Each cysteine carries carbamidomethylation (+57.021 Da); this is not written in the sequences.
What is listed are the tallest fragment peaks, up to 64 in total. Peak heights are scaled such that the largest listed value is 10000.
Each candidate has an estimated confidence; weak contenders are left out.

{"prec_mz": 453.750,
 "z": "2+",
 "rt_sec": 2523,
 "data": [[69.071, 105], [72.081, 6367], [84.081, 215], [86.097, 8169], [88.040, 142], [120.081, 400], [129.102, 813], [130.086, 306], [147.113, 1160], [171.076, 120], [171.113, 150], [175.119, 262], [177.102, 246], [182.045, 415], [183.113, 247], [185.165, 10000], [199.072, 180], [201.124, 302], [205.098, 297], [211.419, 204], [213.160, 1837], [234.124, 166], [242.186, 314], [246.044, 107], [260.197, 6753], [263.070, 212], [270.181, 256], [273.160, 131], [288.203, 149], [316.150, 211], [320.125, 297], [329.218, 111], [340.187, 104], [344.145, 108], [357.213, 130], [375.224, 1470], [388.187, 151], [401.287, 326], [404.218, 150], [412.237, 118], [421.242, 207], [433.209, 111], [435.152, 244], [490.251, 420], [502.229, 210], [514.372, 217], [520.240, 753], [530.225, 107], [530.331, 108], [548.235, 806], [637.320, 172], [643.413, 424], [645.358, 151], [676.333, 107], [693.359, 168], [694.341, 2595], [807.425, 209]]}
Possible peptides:
- VIGFDN[Deamidated]IK 99%
Share of listed intensity explained: 87%
Protein match: Ribulose bisphosphate carboxylase small subunit (cbbS, P54206)
Protein's organism: Synechocystis sp.
Measured neutral mass: 905.485 Da
Residues whose order the peaks leave open: none
Annotation:
ion	m/z
imm. V	72.081
imm. K-NH3	84.081
imm. L/I	86.097
imm. D	88.040
imm. F	120.081
y1-H2O	129.102
y1-NH3	130.086
y1	147.113
IG internal	171.113
GF-CO internal	177.102
a2	185.165
GF internal	205.098
b2	213.160
a3	242.186
y2	260.197
b3	270.181
GFD internal	320.125
DN[Deamidated]I internal	344.145
y3-H2O	357.213
y3	375.224
y7²⁺	404.218
IGFD internal	433.209
GFDN[Deamidated] internal	435.152
y4	490.251
y5	637.320
y6-H2O	676.333
y6	694.341
y7	807.425

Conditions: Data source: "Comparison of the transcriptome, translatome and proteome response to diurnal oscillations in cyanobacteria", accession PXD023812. In terms of species, the sample is from Synechocystis sp. PCC 6803 substr. GT-I. Sample conditions: strain: PCC 6803 substrain GT-I; material: cells; medium: BG-11; setting: turbidostat photobioreactor, artificial day-night light regime, 7% CO2. The peptides come from proteins digested with trypsin. Spectra from Q Exactive HF, fragmentation method HCD.